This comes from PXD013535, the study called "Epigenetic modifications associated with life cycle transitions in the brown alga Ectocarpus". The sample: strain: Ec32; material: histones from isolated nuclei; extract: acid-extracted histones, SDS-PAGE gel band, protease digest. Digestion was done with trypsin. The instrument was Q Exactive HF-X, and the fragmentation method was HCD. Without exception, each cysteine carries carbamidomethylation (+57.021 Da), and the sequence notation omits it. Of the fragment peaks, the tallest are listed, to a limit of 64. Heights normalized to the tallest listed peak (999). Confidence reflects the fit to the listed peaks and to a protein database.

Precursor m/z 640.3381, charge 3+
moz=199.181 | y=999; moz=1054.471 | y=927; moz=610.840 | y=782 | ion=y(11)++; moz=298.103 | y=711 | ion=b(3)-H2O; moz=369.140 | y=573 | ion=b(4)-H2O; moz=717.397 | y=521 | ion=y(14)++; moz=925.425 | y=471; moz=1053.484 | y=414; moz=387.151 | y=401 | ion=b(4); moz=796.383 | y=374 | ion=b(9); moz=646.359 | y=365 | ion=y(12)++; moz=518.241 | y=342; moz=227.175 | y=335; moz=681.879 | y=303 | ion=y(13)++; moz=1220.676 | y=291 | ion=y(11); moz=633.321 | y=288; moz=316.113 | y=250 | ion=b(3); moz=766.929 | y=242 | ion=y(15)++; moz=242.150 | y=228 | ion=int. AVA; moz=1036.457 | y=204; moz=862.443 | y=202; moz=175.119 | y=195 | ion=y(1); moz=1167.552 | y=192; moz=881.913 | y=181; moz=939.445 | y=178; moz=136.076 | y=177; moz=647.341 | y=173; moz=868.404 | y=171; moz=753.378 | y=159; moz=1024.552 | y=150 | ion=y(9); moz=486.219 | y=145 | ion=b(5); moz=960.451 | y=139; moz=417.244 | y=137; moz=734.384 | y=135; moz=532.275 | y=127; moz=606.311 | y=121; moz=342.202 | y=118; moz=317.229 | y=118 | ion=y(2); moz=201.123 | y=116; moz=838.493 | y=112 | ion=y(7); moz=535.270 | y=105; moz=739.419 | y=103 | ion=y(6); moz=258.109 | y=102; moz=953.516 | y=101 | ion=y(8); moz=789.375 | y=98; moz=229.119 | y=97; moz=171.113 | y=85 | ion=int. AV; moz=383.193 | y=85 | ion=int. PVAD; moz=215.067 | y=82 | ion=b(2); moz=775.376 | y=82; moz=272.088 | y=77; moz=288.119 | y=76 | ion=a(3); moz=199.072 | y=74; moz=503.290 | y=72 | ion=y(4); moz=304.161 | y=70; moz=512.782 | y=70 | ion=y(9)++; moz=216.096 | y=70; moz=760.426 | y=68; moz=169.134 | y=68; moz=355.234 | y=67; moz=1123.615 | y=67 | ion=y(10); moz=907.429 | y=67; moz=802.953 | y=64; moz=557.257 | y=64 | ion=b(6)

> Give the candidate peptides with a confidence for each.
(+42.01)-GDTAVAAAPVADVVHGEK(+14.02)R (0.99)
Probably co-isolated: LLQEYTDIER/2 at m/z 640.33, with b(2) at 227.18, y(2) at 304.16, b(3) at 355.23, y(3) at 417.24, y(4) at 532.28, y(5) at 633.32, b(5) at 647.34, y(7) at 925.43, y(8) at 1053.48